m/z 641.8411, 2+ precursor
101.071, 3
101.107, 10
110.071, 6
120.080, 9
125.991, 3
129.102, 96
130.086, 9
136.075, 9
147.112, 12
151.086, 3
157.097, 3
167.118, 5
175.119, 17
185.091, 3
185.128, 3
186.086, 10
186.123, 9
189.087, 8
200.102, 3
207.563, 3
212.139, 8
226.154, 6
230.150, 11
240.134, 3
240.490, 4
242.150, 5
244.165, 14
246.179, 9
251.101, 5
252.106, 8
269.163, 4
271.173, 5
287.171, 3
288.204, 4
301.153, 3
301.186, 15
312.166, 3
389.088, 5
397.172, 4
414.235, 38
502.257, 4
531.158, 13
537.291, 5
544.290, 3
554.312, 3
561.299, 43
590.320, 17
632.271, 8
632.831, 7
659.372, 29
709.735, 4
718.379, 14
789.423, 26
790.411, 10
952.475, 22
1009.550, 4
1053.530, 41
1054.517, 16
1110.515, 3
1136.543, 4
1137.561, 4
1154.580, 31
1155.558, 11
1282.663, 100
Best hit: KTTYAQSSQIR
Estimated probability: 0.99
Modified residues: none
Precursor mass error: -0.1 ppm
Bond coverage: 8 of 10
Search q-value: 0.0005
Protein match: Small ribosomal subunit protein eS1 (RPS1, A0AAV5QIK4)
Location: 152-162
Fragment assignments: 101.07 [Imm-Q] | 101.11 [a1] | 136.08 [Imm-Y] | 175.12 [y1] | 212.14 [b2-H2O] | 230.15 [b2] | 271.17 [y2-NH3] | 288.20 [y2] | 590.32 [y5] | 632.83 [precursor-H2O^2] | 718.38 [y6] | 789.42 [y7] | 952.48 [y8] | 1053.53 [y9] | 1137.56 [y10-NH3] | 1154.58 [y10]

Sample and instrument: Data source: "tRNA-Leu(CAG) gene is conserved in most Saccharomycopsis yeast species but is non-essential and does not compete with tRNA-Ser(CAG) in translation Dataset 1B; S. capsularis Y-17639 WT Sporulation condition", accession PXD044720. Sample source (organism): Saccharomycopsis capsularis. Digestion protease: trypsin. The data come from Q Exactive. Note that fragments of known charge are reported as if singly charged.